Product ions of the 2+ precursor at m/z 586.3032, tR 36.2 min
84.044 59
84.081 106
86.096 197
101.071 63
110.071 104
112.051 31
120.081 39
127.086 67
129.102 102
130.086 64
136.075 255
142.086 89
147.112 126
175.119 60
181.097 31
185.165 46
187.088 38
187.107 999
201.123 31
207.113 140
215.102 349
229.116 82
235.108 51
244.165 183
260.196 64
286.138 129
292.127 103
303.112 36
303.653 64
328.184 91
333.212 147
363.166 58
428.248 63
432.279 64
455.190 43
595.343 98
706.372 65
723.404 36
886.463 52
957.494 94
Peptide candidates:
1) DVAYQYVK(+58.01)K 75%
2) none of these 25%
Annotation: {"147.112": "y1 +K", "333.212": "y2 +K(+58.01)", "432.279": "y3 +V", "595.343": "y4 +Y", "723.404": "y5 +Q", "886.463": "y6 +Y", "957.494": "y7 +A", "215.102": "b2 +DV", "286.138": "b3 +A", "129.102": "y1-H2O", "130.086": "y1-NH3", "706.372": "y5-NH3", "187.107": "a2", "207.113": "internal AY-CO", "235.108": "internal AY", "292.127": "internal YQ", "363.166": "internal AYQ", "455.190": "internal YQY", "84.044": "imm Q-NH3", "84.081": "imm K-NH3", "101.071": "imm Q", "136.075": "imm Y"}

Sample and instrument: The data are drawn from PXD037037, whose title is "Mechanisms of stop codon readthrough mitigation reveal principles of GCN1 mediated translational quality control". Species in the dataset: Caenorhabditis elegans and Homo sapiens. Protein digestion was performed with trypsin. These are HCD spectra acquired on Q Exactive HF.